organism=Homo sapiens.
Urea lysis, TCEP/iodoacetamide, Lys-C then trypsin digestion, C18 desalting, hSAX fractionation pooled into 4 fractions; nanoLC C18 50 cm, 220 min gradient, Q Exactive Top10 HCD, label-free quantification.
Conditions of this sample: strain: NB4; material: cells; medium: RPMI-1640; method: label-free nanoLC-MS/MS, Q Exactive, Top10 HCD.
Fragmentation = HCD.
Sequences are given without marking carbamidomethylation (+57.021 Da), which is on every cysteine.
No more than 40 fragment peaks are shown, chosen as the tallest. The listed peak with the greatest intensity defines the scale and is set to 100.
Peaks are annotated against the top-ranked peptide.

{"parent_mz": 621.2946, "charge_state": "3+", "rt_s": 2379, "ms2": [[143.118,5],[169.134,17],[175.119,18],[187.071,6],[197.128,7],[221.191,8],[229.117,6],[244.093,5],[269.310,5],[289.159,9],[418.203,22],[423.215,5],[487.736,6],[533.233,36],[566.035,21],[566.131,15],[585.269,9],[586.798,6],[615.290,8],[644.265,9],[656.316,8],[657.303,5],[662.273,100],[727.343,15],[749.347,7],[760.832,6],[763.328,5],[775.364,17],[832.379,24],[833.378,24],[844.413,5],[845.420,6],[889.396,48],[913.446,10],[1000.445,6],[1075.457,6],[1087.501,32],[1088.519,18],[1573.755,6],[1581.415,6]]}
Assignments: 175.12 y1 | 289.16 y2 | 418.20 y3 | 533.23 y4 | 662.27 y5 | 775.36 y6 | 832.38 y7 | 889.40 y8 | 1075.46 y10 | 833.38 y15++ | 197.13 b2 | 844.41 b8 | 1087.50 b11 | 644.27 y5-H2O | 1000.45 y9-H2O | 656.32 b13-H2O++ | 169.13 a2 | 615.29 prec-H2O+++ | 187.07 internal-GE | 244.09 internal-EN
Peptide candidates:
- PVKPYSDGEGGIEDENR | probable
Modified residues: none; Elemental formula: C78H120N22O31; Calculated mass: 1860.8490 Da; Explained intensity: 70%; Bonds covered: 11 of 16; Residues whose order the peaks leave open: P1-V2, K3-D7